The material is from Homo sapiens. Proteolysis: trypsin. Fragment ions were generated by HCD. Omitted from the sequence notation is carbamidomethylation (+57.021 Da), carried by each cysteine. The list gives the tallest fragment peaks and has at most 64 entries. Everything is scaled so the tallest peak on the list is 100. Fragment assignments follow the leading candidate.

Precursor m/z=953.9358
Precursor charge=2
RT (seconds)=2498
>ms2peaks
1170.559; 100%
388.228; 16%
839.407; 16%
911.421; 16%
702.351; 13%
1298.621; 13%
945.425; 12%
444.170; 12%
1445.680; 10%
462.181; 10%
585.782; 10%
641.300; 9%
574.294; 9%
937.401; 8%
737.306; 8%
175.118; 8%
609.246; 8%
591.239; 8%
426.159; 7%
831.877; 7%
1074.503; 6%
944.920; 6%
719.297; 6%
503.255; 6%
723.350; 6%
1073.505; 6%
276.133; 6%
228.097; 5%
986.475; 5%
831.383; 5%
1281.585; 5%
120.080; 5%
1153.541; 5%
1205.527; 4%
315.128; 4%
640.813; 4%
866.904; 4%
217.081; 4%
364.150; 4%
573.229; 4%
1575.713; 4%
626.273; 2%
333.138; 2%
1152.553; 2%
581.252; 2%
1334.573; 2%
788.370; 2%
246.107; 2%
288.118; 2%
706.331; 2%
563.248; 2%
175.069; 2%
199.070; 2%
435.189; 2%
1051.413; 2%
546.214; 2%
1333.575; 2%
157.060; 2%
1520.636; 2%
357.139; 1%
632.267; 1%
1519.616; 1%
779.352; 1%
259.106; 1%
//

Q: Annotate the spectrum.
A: 175.118 y1 | 388.228 y3 | 503.255 y4 | 574.294 y5 | 702.351 y6 | 839.407 y7 | 986.475 y8 | 1073.505 y9 | 1170.559 y10 | 585.782 y10 2+ | 1298.621 y11 | 1445.680 y12 | 723.350 y12 2+ | 831.383 y14 2+ | 866.904 y15 2+ | 175.069 b2 | 246.107 b3 | 333.138 b4 | 462.181 b5 | 609.246 b6 | 737.306 b7 | 1205.527 b11 | 1333.575 b12 | 1152.553 y10-H2O | 1153.541 y10-NH3 | 1281.585 y11-NH3 | 640.813 y11-H2O 2+ | 641.300 y11-NH3 2+ | 779.352 y13-NH3 2+ | 157.060 b2-H2O | 228.097 b3-H2O | 315.128 b4-H2O | 444.170 b5-H2O | 591.239 b6-H2O | 719.297 b7-H2O | 581.252 a6 | 944.920 parent-H2O 2+ | 945.425 parent-NH3 2+ | 199.070 int. SE-H2O | 217.081 int. SE | 276.133 int. FQ | 288.118 int. ASE | 364.150 int. SEF | 435.189 int. ASEF | 120.080 imm. F | 1074.503 y9 isotope | 1334.573 b12 isotope

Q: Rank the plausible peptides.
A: SSASEFQPSFHQADNVR
Est. probability: 99%

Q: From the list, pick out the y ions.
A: y1, y3, y4, y5, y6, y7, y8, y9, y10, y11, y12, y14 and y15.

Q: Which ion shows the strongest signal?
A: Ion y10 is the peak at m/z 1170.559: the last 10 residues (PSFHQADNVR), charge 1+.